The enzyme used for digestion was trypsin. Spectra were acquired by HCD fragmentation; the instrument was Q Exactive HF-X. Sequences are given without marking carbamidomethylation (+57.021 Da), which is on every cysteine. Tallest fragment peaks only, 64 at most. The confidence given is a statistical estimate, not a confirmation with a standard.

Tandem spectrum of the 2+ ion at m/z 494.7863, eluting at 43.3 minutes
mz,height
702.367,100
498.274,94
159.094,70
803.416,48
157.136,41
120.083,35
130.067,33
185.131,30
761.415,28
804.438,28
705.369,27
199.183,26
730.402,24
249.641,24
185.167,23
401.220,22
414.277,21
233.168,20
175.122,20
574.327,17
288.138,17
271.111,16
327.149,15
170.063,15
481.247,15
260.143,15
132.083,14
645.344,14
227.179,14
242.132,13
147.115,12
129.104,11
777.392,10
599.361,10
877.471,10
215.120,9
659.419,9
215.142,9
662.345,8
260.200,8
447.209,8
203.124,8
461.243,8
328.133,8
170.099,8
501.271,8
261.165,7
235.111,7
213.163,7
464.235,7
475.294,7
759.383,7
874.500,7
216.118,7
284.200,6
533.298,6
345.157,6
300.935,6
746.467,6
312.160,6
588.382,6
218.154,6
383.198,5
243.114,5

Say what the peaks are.
m/z 147.115: y1
m/z 218.154: y2
m/z 461.243: y4
m/z 574.327: y5
m/z 705.369: y6
m/z 804.438: y7
m/z 185.131: b2
m/z 284.200: b3
m/z 129.104: y1-H2O
m/z 157.136: a2

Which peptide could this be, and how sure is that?
ALVMLNEAK 0.99
Probably co-isolated: WTGFPPER (2+), giving y1 175.122, b2 288.138, y3 401.220, y4 498.274, y5 645.344, y6 702.367, y7 803.416